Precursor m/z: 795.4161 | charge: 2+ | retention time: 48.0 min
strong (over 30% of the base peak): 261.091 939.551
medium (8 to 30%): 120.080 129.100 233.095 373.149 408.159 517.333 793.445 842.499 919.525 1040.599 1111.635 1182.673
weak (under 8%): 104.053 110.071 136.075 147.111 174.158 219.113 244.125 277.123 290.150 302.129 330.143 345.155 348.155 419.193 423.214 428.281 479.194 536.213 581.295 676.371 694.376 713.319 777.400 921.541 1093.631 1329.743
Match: MEFAATPPIDGTLVK
Confidence: high
Runners-up: none found
Modified residues: none; Theoretical neutral mass: 1588.8171 Da; Precursor mass error: +0.4 ppm; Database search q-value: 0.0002; Cleavage: one end was not made by the enzyme
Peak assignments:
immonium M 104.053
immonium F 120.080
y1+ 147.111
int. FA 219.113
a2+ 233.095
b2+ 261.091
int. FAA 290.150
int. EFA-H2O 330.143
int. EFA 348.155
b3+ 408.159
int. EFAA 419.193
b4+ 479.194
y5+ 517.333
int. PPIDGT 581.295
y8+ 842.499
y9-H2O+ 921.541
y9+ 939.551
y10+ 1040.599
y11-H2O+ 1093.631
y11+ 1111.635
y12+ 1182.673
y13+ 1329.743

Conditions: Protease: trypsin.